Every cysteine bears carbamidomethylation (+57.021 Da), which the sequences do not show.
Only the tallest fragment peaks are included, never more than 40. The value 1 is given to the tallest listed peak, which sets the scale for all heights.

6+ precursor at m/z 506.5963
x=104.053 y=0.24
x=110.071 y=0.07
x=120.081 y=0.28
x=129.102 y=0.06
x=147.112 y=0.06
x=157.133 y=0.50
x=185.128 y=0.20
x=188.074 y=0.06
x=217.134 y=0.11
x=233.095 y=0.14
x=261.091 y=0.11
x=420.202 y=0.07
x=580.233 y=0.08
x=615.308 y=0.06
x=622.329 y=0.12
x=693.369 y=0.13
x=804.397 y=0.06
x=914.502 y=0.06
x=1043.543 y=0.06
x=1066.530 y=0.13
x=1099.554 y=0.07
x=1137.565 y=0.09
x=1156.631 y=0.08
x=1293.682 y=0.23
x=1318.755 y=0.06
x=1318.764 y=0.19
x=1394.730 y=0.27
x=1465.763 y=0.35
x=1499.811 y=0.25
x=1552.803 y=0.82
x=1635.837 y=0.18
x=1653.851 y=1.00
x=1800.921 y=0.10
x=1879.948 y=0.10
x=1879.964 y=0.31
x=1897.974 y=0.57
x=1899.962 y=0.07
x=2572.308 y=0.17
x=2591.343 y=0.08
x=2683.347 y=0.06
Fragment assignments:
147.112	y1 +K
914.502	y7
1043.543	y8 +E
1156.631	y9 +L
1293.682	y10 +H
1394.730	y11 +T
1465.763	y12 +A
1552.803	y13 +S
1653.851	y14 +T
1800.921	y15 +F
1897.974	y16 +P
185.128	b2 +AL
615.308	b6
420.202	b8++ +SH
1066.530	b10 +VQ
1137.565	b11 +A
129.102	y1-H2O
1635.837	y14-H2O
1879.964	y16-H2O
2572.308	y23-H2O
157.133	a2
233.095	internal-ME-CO
261.091	internal-ME
104.053	Imm-M
110.071	Imm-H
120.081	Imm-F
Peptide call: ALMEAVSHVQAPFTSATHLEHVRPMFK
Posterior probability: 99%
Alternatives: nothing close
Elemental formula: C136H212N38O37S2; Calculated monoisotopic mass: 3033.5317 Da; Error: +0.8 ppm; Bond coverage: 15 of 26; Protein match: Brefeldin A-inhibited guanine nucleotide-exchange protein 1 (ARFGEF1, Q9Y6D6); Protein positions: 924-950; Taxon: Homo sapiens; Residues the ladder does not order: A1-L2, M3-V6, S7-H8, V9-Q10, H21-F26

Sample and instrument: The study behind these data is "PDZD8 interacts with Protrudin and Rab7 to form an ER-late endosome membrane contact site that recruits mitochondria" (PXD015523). Source organism: Homo sapiens. Conditions of this sample: strain: HCT116; material: cells; treatment: DSP crosslinking; extract: immunoprecipitation, on-bead tryptic digest. The protein sample was treated with trypsin for digestion. MS instrument: Q Exactive Plus. Note that fragments of known charge are reported as if singly charged.